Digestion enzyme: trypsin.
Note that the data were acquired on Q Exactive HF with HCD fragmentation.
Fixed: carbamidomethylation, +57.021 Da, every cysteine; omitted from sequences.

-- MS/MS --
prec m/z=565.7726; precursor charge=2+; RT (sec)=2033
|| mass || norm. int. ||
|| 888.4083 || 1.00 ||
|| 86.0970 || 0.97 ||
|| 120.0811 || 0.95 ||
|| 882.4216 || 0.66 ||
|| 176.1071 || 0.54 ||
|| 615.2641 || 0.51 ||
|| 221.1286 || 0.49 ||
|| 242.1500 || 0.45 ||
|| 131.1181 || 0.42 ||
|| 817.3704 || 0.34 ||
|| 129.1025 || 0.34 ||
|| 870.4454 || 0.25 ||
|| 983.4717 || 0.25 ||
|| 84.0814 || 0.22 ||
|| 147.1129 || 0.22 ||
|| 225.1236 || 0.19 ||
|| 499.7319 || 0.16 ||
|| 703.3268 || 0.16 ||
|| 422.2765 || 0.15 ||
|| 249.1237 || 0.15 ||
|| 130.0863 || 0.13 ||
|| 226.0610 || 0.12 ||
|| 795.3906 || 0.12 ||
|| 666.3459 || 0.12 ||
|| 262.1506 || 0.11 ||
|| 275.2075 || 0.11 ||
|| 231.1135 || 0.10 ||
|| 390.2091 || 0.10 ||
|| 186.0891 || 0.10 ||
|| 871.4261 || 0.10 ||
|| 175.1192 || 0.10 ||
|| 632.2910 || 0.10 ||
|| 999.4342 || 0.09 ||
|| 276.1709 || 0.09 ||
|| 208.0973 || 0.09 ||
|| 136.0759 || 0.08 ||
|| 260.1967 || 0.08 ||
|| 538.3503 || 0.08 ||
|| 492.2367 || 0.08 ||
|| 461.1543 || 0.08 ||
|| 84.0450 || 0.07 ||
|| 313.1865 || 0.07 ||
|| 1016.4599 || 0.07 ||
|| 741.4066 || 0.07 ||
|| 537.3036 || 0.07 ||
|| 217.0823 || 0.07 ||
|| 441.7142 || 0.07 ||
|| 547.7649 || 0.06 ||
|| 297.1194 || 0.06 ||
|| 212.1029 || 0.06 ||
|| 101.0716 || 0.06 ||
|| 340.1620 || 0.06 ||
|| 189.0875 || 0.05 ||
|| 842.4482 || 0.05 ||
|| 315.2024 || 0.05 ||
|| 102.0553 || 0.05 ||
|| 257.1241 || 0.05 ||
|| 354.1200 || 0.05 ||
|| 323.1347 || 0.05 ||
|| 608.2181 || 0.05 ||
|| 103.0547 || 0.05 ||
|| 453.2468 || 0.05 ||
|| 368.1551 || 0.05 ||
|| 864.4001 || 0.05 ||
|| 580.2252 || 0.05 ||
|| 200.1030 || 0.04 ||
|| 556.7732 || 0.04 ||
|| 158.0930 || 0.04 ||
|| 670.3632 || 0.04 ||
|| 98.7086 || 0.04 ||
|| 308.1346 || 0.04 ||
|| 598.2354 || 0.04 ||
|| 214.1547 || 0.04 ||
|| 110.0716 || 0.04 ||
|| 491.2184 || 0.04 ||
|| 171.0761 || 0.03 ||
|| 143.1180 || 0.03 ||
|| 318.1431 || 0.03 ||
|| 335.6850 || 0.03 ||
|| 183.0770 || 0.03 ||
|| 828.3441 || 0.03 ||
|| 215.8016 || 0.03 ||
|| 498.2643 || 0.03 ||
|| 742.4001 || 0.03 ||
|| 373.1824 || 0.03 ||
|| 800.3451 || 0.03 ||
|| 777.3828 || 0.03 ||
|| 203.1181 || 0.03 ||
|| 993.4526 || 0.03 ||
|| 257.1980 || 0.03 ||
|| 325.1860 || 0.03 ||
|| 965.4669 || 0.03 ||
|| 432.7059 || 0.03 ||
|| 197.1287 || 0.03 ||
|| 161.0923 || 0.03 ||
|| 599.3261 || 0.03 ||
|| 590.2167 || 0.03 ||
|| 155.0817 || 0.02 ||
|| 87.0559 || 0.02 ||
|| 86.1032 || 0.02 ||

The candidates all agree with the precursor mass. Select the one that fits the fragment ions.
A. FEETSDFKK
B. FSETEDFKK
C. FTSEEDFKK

Choice C (FTSEEDFKK). Matches among the b and y ions: 6 for A, 7 for B and 11 for C.

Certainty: 99%
Labelled peaks:
imm E-H2O 84.0450
imm K-NH3 84.0814
imm E 102.0553
imm F 120.0811
y1-H2O+ 129.1025
y1-NH3+ 130.0863
y1+ 147.1129
a2+ 221.1286
b2-H2O+ 231.1135
b2+ 249.1237
y2-H2O+ 257.1980
y2+ 275.2075
b3-H2O+ 318.1431
y3+ 422.2765
y7-H2O++ 432.7059
y7++ 441.7142
SEED internal 461.1543
y8++ 492.2367
y4+ 537.3036
y5+ 666.3459
y6-H2O+ 777.3828
y6+ 795.3906
y7+ 882.4216
y8-H2O+ 965.4669
y8+ 983.4717